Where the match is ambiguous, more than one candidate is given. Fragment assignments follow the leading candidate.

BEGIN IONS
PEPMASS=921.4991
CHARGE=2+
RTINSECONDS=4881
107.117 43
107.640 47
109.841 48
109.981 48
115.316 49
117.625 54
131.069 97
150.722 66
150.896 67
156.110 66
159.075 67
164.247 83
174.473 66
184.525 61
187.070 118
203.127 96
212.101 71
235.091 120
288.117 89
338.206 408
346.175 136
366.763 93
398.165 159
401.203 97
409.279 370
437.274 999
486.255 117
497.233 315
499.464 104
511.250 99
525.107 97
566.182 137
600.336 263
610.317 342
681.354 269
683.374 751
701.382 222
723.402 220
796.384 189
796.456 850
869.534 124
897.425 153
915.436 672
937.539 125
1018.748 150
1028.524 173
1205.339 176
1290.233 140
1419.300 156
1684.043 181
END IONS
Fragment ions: b4 = 437.274, b7-H2O = 796.456, b6-H2O = 683.374, y9 = 915.436, b3 = 338.206, a4 = 409.279, internal-PNGEVI = 610.317, internal-PNGEV = 497.233, b5 = 600.336, b6 = 701.382, y10 = 1028.524, internal-PNGE = 398.165, y9-H2O = 897.425, y2 = 235.091, internal-GE = 187.070, y4-H2O = 401.203, y3-H2O = 288.117, internal-PN = 212.101, internal-GE-CO = 159.075
Peptide: (-17.03)-QLLVYTILPNGEVIADT
Est. probability: 90%
Chemical formula: C85H136N18O27
Mass error: +0.8 ppm
Protein's organism: Bos taurus
Measured neutral mass: 1840.984 Da
Order taken from the database: Q1-L3, P9-A15, D16-T17

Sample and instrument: The sample analysed here came from Bos taurus. Undigested sample; no protease applied.